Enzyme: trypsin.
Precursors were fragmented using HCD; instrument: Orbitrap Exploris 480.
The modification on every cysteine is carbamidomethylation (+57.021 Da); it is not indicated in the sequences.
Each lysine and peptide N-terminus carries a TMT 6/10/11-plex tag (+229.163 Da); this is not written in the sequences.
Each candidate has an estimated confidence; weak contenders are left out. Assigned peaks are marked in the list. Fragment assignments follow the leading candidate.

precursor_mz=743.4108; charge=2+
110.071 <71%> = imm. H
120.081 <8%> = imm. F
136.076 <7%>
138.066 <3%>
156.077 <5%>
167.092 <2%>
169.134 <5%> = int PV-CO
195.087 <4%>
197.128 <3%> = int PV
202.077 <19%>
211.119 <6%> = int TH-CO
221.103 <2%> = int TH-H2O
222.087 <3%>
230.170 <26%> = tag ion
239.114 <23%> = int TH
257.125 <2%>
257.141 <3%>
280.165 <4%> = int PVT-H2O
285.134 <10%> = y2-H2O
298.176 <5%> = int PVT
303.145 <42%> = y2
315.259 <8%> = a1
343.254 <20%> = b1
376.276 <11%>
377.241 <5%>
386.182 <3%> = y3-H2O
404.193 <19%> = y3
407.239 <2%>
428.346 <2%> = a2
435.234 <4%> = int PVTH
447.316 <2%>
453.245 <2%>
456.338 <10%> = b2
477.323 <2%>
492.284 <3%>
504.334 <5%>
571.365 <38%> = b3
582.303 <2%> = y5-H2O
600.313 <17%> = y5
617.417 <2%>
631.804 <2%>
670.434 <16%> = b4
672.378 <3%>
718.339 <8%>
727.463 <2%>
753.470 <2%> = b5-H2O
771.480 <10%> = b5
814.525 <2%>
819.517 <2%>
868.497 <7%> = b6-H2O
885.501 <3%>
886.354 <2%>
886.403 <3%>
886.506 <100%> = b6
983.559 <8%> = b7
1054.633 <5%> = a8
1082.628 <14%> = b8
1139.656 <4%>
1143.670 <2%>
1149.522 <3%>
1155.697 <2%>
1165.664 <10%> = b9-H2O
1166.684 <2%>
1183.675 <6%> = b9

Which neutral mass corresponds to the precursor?
1484.807 Da, i.e. (m/z − 1.00728) × 2.

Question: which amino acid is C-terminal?
F, phenylalanine.

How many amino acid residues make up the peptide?
It contains 11 residues.

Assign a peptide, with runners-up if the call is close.
1) LIDVTDPVTHF: firm

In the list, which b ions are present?
b1, b2, b3, b4, b5, b6, b7, b8 and b9.

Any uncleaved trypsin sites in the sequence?
Count: 0.

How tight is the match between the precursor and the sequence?
Using the theoretical m/z of 743.4112, one obtains an error of -0.5 ppm.

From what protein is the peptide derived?
DUF72 domain-containing protein (EG352_10510, A0AAD1DVR9, Chryseobacterium indologenes), residues 113 to 123; the same sequence is also encoded elsewhere (other genes: 1).